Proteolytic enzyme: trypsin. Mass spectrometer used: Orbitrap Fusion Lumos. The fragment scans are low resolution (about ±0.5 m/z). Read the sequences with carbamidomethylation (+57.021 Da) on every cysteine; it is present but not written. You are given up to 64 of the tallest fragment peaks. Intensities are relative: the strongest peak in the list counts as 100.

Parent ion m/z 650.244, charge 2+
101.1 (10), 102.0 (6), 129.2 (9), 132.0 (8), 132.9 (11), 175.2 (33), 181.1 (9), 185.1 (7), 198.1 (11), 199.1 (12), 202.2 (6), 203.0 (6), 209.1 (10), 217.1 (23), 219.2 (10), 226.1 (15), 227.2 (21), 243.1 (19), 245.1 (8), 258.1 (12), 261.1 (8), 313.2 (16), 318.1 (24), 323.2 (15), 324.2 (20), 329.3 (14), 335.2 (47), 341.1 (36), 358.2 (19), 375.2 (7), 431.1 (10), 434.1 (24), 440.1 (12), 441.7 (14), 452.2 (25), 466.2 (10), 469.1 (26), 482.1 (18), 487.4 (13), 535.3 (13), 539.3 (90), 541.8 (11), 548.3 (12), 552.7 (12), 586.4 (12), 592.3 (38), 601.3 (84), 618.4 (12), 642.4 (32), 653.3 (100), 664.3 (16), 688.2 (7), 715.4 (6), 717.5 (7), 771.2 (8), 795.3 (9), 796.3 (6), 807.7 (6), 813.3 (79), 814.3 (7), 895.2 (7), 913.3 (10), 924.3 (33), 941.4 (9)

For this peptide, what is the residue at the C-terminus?
Arginine, i.e. R.

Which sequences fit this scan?
EDNQCNGFCR
Conf.: 0.99

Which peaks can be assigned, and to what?
y1 175.2
y2 335.2
y3 482.1
y4 539.3
y5 653.3
y6 813.3
y7 941.4
b2 245.1
b3-H2O 341.1
b4-H2O 469.1
a2 217.1
y6 13C 814.3

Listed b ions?
b2.

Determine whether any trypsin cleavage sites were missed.
Count: 0.

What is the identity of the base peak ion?
The ion at m/z 653.3 is y5, corresponding to the last 5 residues (NGFCR), charge 1+.

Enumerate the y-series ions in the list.
y1, y2, y3, y4, y5, y6 and y7.